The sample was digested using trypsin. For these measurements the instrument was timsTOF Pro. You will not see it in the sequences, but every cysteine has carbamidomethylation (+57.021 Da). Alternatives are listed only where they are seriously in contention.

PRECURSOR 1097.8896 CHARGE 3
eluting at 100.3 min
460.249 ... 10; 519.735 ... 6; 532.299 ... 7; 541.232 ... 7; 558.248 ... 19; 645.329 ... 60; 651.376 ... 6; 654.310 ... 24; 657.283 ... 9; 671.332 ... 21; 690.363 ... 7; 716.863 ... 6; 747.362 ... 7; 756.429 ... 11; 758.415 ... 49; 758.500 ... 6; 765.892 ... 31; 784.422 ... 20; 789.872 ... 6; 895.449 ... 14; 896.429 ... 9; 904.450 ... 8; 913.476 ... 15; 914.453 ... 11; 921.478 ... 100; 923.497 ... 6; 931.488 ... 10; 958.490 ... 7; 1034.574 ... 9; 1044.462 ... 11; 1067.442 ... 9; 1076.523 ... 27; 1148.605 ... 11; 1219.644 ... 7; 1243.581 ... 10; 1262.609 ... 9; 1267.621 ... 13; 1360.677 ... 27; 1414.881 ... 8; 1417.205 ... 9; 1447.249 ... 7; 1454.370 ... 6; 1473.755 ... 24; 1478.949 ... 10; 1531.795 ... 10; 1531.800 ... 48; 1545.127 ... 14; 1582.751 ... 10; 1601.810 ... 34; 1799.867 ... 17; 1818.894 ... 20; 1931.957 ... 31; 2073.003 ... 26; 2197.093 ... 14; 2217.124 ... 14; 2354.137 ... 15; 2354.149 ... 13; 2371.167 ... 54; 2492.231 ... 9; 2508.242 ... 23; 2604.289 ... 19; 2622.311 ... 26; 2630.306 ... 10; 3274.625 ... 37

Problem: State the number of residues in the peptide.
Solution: The peptide is 31 residues long.

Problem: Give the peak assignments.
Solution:
460.249  y4
541.232  b6-NH3
558.248  b6
645.329  y6
654.310  b7-NH3
671.332  b7
758.415  y7
784.422  b8
895.449  b9-H2O
896.429  b9-NH3
904.450  y8-NH3
913.476  b9
921.478  y8
1034.574  y9
1076.523  b10
1148.605  y10
1219.644  y11
1243.581  b12-H2O
1360.677  b13
1473.755  b14
1601.810  b16
1818.894  y17
1931.957  y18
2073.003  b20
2354.149  b23-NH3
2371.167  b23
2508.242  y23
2604.289  y24-NH3
2630.306  b25-NH3

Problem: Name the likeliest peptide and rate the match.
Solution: GNIDGTILEYNAVLGALDNEANIYLNADGLR [0.99]

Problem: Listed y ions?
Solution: y4, y6, y7, y8, y9, y10, y11, y17, y18 and y23.

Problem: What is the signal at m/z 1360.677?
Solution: The peak at m/z 1360.677 belongs to b13, i.e. the first 13 residues (GNIDGTILEYNAV), charge 1+.